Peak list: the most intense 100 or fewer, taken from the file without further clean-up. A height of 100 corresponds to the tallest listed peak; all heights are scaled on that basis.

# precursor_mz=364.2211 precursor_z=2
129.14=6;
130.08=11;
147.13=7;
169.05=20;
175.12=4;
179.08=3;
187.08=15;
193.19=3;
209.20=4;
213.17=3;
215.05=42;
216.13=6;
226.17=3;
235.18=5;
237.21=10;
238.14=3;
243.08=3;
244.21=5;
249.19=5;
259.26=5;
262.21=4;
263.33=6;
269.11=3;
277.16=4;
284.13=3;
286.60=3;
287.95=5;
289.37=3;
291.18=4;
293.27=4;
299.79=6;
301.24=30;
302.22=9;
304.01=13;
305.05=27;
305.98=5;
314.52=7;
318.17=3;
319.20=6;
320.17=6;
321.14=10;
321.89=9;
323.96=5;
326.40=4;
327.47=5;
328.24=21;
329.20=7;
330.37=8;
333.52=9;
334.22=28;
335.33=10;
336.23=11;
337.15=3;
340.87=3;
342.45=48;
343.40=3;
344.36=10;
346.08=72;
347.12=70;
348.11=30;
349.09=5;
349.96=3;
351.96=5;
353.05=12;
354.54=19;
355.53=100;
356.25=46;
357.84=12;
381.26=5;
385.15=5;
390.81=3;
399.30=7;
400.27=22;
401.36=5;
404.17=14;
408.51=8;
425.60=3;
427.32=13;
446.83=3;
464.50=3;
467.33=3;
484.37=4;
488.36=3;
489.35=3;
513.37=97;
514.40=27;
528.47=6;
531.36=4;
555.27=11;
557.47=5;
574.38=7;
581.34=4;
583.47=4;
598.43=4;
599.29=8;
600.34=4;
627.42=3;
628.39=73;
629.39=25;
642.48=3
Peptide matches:
1. VDLVGPK: 99%
Molecular formula: C33H58N8O10
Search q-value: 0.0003
Protein match: Phosphate propanoyltransferase (CD630_26830, Q183B8)
Residues: 47-53
Species: Clostridioides difficile
Neutral mass: 726.428 Da
What each peak is: 147.13 is y1+, 244.21 is y2+, 301.24 is y3+, 400.27 is y4+, 513.37 is y5+, 628.39 is y6+, 215.05 is b2+, 328.24 is b3+, 427.32 is b4+, 484.37 is b5+, 581.34 is b6+, 129.14 is y1-H2O+, 130.08 is y1-NH3+, 226.17 is y2-H2O+, 187.08 is a2+, 355.53 is prec-H2O++, 401.36 is y4+ 13C, 514.40 is y5+ 13C, 629.39 is y6+ 13C

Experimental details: The material is from Clostridioides difficile 050-P50-2011. Experimental condition: material: cells (cytoplasmic proteome); genotype: wild type; treatment: high iron; dose: 15 µM iron; time: exponential growth phase; medium: Clostridium difficile minimal medium (CDMM). The digesting enzyme was trypsin. Data were collected with CID fragmentation on LTQ Orbitrap Elite. MS2 resolution: low (0.5 m/z tolerance).